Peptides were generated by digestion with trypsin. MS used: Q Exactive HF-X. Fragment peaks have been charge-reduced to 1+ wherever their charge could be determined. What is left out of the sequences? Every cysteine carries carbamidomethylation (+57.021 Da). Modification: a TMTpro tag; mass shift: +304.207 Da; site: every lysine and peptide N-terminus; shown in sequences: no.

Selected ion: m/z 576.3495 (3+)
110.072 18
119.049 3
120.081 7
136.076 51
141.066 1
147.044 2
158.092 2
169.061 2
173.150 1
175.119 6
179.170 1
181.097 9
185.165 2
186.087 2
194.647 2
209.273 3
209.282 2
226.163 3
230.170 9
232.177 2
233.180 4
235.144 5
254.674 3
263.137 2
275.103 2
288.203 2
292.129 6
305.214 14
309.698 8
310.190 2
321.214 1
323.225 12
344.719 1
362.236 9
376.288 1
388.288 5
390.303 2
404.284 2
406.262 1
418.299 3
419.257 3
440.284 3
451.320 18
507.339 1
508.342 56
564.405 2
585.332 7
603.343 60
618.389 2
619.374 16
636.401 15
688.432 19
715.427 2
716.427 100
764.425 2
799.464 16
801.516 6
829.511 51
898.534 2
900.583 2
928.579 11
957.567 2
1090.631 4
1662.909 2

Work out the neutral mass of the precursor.
It is 1726.027 Da, since (m/z − 1.00728) × 3 gives that value.

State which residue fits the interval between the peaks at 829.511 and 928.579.
Delta = 99.068; match: valine (V) (residue mass 99.068).

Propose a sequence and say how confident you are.
- GPSGLLVYQGK | confident

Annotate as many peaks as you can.
y1 +K at 451.32, y1²⁺ at 226.16, y2 +G at 508.34, y2²⁺ at 254.67, y3 +Q at 636.40, y4 +Y at 799.46, y5 +V at 898.53, b1 +G at 362.24, b4 +PSG at 603.34, b5 +L at 716.43, b6 +L at 829.51, b7 +V at 928.58, y3-H2O at 618.39, y3-NH3 at 619.37, y3-NH3²⁺ at 310.19, b4-H2O at 585.33, a5 at 688.43, a6 at 801.52, a7 at 900.58, int QG-CO at 158.09, int QG at 186.09, int VY-CO at 235.14, int VY at 263.14, int YQ at 292.13, imm Y at 136.08, tag ion at 305.21